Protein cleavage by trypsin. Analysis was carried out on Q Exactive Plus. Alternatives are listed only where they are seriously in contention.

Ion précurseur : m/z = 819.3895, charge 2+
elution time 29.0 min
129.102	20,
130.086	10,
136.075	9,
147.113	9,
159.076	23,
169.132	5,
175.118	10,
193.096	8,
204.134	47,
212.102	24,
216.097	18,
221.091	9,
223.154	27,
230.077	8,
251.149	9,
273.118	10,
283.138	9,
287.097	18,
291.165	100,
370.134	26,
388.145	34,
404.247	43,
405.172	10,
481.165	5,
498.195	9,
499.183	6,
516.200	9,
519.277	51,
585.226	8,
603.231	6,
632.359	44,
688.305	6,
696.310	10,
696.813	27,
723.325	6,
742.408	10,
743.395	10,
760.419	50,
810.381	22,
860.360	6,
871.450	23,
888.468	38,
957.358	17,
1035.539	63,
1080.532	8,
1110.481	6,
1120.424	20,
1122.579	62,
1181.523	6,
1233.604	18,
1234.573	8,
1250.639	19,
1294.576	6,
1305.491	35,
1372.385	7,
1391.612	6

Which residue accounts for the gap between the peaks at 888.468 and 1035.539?
The residue matching the gap of 147.071 is phenylalanine (F), residue mass 147.068.

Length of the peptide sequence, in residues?
It contains 16 residues.

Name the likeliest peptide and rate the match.
TGGGDQSFQQLDLSGK
Confidence in the match: 99%

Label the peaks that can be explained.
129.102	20 y1-H2O,
130.086	10 y1-NH3,
136.075	9 unassigned,
147.113	9 y1,
159.076	23 b2,
169.132	5 unassigned,
175.118	10 unassigned,
193.096	8 unassigned,
204.134	47 y2,
212.102	24 unassigned,
216.097	18 b3,
221.091	9 unassigned,
223.154	27 unassigned,
230.077	8 internal-GGD,
251.149	9 unassigned,
273.118	10 b4,
283.138	9 unassigned,
287.097	18 internal-GGGD,
291.165	100 y3,
370.134	26 b5-H2O,
388.145	34 b5,
404.247	43 y4,
405.172	10 unassigned,
481.165	5 unassigned,
498.195	9 b6-H2O,
499.183	6 b6-NH3,
516.200	9 b6,
519.277	51 y5,
585.226	8 b7-H2O,
603.231	6 b7,
632.359	44 y6,
688.305	6 unassigned,
696.310	10 unassigned,
696.813	27 unassigned,
723.325	6 unassigned,
742.408	10 y7-H2O,
743.395	10 y7-NH3,
760.419	50 y7,
810.381	22 prec-H2O^2,
860.360	6 b9-H2O,
871.450	23 y8-NH3,
888.468	38 y8,
957.358	17 unassigned,
1035.539	63 y9,
1080.532	8 unassigned,
1110.481	6 unassigned,
1120.424	20 unassigned,
1122.579	62 y10,
1181.523	6 unassigned,
1233.604	18 y11-NH3,
1234.573	8 unassigned,
1250.639	19 y11,
1294.576	6 unassigned,
1305.491	35 unassigned,
1372.385	7 unassigned,
1391.612	6 unassigned